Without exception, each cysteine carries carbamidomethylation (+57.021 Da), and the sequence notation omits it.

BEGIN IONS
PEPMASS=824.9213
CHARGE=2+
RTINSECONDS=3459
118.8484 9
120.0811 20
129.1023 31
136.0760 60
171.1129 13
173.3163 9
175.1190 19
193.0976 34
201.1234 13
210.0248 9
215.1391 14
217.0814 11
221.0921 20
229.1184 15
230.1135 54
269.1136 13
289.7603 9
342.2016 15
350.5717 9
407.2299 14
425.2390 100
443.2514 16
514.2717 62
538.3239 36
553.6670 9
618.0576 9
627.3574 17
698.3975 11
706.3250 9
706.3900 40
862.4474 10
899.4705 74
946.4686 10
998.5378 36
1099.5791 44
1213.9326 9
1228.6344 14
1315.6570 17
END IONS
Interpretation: GYLSETVSNALGPQGR (99%)
Modifications: none | Formula: C70H113N21O25 | Calculated monoisotopic mass: 1647.8216 Da | Explained intensity: 49% | Cleavages seen: 10 of 15 | Protein: Lysyl oxidase homolog 4 (LOXL4, Q96JB6) | Species: Homo sapiens | Residues whose order the peaks leave open: G1-Y2, S8-N9, G12-G15
Assignments:
899.4705	y9
514.2717	y5
136.0760	imm(Y)
1099.5791	y11
998.5378	y10
193.0976	a2
221.0921	b2
175.1190	y1
627.3574	y6
1315.6570	y13
1228.6344	y12
201.1234	int LS
171.1129	int LG
217.0814	int SE
698.3975	y7

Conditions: This sample is of Homo sapiens origin. Sample details: strain: primary adipose-derived stem cells; medium: StemPro E8 serum- and albumin-free medium; time: 24 h preconditioning; method: nanoUPLC C18 reversed phase, Q Exactive Plus, positive mode, label-free. Enzymatic digestion was performed using trypsin. Fragment ions were generated by HCD.